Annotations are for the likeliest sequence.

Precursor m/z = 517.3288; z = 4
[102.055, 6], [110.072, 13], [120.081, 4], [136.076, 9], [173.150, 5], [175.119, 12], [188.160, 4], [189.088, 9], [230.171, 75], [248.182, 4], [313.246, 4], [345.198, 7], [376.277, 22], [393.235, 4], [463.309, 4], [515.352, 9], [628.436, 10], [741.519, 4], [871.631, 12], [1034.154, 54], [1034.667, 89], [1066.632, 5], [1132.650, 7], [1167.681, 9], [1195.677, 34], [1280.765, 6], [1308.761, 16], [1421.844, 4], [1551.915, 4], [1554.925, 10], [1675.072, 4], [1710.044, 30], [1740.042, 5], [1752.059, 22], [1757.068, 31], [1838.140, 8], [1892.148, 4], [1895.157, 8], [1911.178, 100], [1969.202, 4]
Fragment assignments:
- y1 +K[TMT6plex], 376.277
- y5, 871.631
- b1 +[TMT6plex]-Y, 393.235
- b5, 1066.632
- b6 +E, 1195.677
- b7 +L, 1308.761
- b8 +L, 1421.844
- y2-NH3, 515.352
- y3-NH3, 628.436
- y4-NH3, 741.519
- a6, 1167.681
- a7, 1280.765
- Imm-E, 102.055
- Imm-Y, 136.076
- tag ion, 230.171
Assignment: [TMT6plex]-YQK[TMT6plex]STELLIRK[TMT6plex] (99%)
Molecular formula: C86[13C]12H167N20[15N]3O24 | Mass error: -0.3 ppm | Order not shown by the fragments: Q2-T5, I9-R10

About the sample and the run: The sample was sourced from Homo sapiens. Recorded for this sample: strain: iPSC line with NKX2-1 GFP and SFTPC tdTomato reporters; material: iPSC-derived alveolar epithelial type 2 cells; genotype: doxycycline-inducible KRAS G12D in AAVS1; extract: whole proteome; tmt mix: doxycycline vs vehicle. Digested with trypsin. MS used: Q Exactive HF-X. Fragment peaks have been charge-reduced to 1+ wherever their charge could be determined.